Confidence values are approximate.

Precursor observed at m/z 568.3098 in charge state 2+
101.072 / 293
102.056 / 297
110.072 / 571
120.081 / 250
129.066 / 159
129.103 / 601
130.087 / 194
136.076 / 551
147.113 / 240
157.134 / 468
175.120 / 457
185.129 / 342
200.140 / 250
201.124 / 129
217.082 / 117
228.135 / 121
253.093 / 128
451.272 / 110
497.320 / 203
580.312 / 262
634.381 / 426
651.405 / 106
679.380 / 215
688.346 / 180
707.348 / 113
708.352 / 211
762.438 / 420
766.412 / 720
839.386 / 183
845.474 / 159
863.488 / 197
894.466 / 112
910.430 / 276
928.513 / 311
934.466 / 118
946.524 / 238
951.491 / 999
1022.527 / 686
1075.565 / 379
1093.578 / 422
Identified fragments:
mz,ion
101.072,imm(Q)
102.056,imm(E)
129.066,internal AG
136.076,imm(Y)
157.134,a2
175.120,y1
185.129,b2
451.272,y3
580.312,y4
679.380,y5
766.412,y6
894.466,y7
934.466,y8-NH3
951.491,y8
1022.527,y9
Proposed peptide: IAGQSVELYR
Posterior probability: 99%
Modifications: none
Elemental formula: C50H82N14O16
Calculated monoisotopic mass: 1134.6033 Da
Precursor mass error: +1.5 ppm
Share of listed intensity explained: 47%
Cleavages seen: 8 of 9
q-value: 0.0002
Protein match: NOT1 (Tb10.70.6450, Q38C90)
Observed mass: 1134.605 Da

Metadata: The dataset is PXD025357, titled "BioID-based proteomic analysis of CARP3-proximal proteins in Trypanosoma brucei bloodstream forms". The sample was obtained from Trypanosoma brucei. Recorded for this sample: material: cells; time: bloodstream form. Proteolytic enzyme: trypsin. Data acquired on Q Exactive. Fragment peaks have been charge-reduced to 1+ wherever their charge could be determined.